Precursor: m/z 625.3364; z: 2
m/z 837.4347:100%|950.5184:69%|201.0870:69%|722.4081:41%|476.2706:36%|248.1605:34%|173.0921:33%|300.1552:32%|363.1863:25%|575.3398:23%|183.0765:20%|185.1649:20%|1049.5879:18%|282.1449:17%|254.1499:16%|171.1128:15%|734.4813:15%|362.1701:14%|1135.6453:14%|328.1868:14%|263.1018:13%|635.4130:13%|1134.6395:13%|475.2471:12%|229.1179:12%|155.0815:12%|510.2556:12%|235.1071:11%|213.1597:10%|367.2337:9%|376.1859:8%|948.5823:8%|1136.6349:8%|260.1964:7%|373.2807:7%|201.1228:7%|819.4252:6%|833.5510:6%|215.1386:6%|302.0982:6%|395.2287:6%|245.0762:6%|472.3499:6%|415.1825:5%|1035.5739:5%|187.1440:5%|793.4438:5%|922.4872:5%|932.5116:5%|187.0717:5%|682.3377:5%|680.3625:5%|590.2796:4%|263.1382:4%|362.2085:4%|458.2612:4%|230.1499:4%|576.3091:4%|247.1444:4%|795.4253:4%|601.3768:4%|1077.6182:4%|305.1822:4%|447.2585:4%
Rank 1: EAVIDFVLDTK, 99%
Error: -1.5 ppm
Bonds covered: 8 of 10
Protein: Methyltransferase regulatory domain-containing protein (aq_1085, O67177)
Location: 235-245
Ions assigned:
a2: 173.09
b2-H2O: 183.08
internal VI-CO: 185.16
b2: 201.09
internal ID-CO: 201.12
internal VI: 213.16
internal ID: 229.12
y2-H2O: 230.15
internal DF-CO: 235.11
internal FV: 247.14
y2: 248.16
internal DF: 263.10
b3-H2O: 282.14
b3: 300.16
internal VID: 328.19
internal DFV: 362.17
y3: 363.19
internal IDF: 376.19
b4-H2O: 395.23
y4-H2O: 458.26
y4: 476.27
b5-H2O: 510.26
y5: 575.34
y6: 722.41
y7-H2O: 819.43
y7: 837.43
y8-H2O: 932.51
y8: 950.52
y9: 1049.59
Probable second peptide in the scan: LGEDVVYVLIK [z=2] - b2 171.11, y2 260.20, y3 373.28, b4 415.18, y4 472.35, y5 635.41, y6 734.48, y7 833.55, y8 948.58, y9 1077.62, y10 1134.64

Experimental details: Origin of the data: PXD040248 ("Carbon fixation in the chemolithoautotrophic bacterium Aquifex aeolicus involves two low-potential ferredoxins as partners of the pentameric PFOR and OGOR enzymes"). Organism: Aquifex aeolicus. The sample: strain: VF5; material: cells; medium: SME mineral medium with thiosulfate under H2/CO2; time: late exponential phase; extract: total protein extract (5% SDS), S-Trap digestion. Peptides were produced with trypsin as the protease. Setup: Q Exactive, HCD.